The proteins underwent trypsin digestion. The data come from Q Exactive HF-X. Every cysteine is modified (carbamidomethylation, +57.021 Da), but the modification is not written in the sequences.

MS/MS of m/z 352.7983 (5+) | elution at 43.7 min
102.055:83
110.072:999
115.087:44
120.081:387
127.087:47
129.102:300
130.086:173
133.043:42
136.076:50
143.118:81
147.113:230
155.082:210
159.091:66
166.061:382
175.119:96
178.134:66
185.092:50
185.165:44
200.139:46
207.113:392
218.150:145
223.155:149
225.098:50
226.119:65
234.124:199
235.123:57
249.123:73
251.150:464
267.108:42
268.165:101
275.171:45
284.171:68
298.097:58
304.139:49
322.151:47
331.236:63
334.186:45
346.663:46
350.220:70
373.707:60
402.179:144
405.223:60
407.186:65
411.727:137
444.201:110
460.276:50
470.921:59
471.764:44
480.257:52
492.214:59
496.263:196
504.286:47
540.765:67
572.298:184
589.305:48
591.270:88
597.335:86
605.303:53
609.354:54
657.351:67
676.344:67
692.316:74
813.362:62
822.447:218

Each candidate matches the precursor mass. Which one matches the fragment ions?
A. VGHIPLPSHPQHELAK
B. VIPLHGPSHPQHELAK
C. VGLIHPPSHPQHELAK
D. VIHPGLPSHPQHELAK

Answer: D, VIHPGLPSHPQHELAK.

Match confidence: secure
Marked peaks: 147.113 [y1] | 218.150 [y2] | 331.236 [y3] | 460.276 [y4] | 597.335 [y5] | 822.447 [y7] | 411.727 [y7²⁺] | 480.257 [y8²⁺] | 572.298 [y10²⁺] | 657.351 [y12²⁺] | 470.921 [y13³⁺] | 350.220 [b3] | 129.102 [y1-H2O] | 130.086 [y1-NH3] | 200.139 [y2-H2O] | 185.165 [a2] | 268.165 [internal PGL] | 304.139 [internal PSH-H2O] | 322.151 [internal PSH] | 405.223 [internal IHPG] | 589.305 [internal PGLPSH] | 605.303 [internal PQHEL] | 676.344 [internal PQHELA] | 102.055 [immonium E] | 110.072 [immonium H]